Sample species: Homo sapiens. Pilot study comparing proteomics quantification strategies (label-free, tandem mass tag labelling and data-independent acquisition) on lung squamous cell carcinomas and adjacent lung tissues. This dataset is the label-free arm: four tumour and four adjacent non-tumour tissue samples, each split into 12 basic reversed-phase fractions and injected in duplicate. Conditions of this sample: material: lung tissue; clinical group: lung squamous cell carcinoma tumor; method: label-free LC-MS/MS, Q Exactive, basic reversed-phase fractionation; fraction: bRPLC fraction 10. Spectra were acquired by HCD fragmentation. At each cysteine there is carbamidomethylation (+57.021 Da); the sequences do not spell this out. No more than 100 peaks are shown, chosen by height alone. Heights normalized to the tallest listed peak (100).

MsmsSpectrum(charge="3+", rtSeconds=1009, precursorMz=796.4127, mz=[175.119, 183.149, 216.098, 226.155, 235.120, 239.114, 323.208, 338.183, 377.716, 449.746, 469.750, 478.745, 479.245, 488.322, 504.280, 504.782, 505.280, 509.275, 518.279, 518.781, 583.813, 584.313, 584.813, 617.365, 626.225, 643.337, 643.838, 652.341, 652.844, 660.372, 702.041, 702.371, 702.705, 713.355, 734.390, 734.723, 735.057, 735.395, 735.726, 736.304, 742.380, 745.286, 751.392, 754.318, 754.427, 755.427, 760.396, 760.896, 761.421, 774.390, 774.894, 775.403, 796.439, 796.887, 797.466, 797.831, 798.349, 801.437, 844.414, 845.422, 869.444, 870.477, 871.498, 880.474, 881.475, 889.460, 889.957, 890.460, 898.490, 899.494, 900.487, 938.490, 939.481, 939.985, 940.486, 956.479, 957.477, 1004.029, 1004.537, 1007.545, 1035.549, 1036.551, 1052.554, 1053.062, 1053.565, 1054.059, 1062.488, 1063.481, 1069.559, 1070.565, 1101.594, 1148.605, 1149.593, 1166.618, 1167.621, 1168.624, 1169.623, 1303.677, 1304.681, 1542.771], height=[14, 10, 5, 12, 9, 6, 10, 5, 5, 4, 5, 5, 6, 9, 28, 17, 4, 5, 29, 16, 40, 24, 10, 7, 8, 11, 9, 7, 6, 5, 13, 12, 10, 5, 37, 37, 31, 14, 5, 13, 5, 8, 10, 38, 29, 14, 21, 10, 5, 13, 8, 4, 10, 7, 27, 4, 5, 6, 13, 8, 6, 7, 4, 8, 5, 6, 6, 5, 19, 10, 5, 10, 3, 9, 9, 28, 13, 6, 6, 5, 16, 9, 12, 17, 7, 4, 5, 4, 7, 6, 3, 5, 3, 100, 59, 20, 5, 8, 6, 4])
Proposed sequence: ADPPKTHVTHHPISDHEVTLR
Probability correct: 0.99
PTMs: none
Matched intensity: 61%
Precursor neutral mass: 2386.216 Da
Residues whose order the peaks leave open: A1-D2, H7-H10, V18-L20
Peak labels: 175.119 (y1), 226.155 (internal-PK), 235.120 (internal-HP), 239.114 (internal-TH), 323.208 (internal-PPK), 338.183 (internal-THV), 377.716 (y6^2+), 478.745 (y8^2+), 488.322 (y4), 509.275 (b5), 583.813 (y10^2+), 584.313 (y10^2+ isotope), 584.813 (y10^2+ 2nd isotope), 617.365 (y5), 643.337 (y11-18^2+), 643.838 (y11-18^2+ isotope), 652.341 (y11^2+), 652.844 (y11^2+ isotope), 702.041 (y18^3+), 702.371 (y18^3+ isotope), 702.705 (y18^3+ 2nd isotope), 734.390 (y19^3+), 734.723 (y19^3+ isotope), 735.057 (y19^3+ 2nd isotope), 735.395 (y19^3+ 3rd isotope), 751.392 (b14-17^2+), 754.427 (y6), 755.427 (y6 isotope), 869.444 (y7), 889.460 (y15^2+), 889.957 (y15^2+ isotope), 890.460 (y15^2+ 2nd isotope), 939.985 (y16^2+), 940.486 (y16^2+ isotope), 956.479 (y8), 957.477 (y8 isotope), 1004.029 (y17^2+), 1004.537 (y17^2+ isotope), 1052.554 (y18^2+), 1053.062 (y18^2+ isotope), 1053.565 (y18^2+ 2nd isotope), 1054.059 (y18^2+ 3rd isotope), 1069.559 (y9), 1070.565 (y9 isotope), 1148.605 (y10-18), 1149.593 (y10-17), 1166.618 (y10), 1167.621 (y10 isotope), 1168.624 (y10 2nd isotope), 1169.623 (y10 3rd isotope), 1303.677 (y11), 1304.681 (y11 isotope)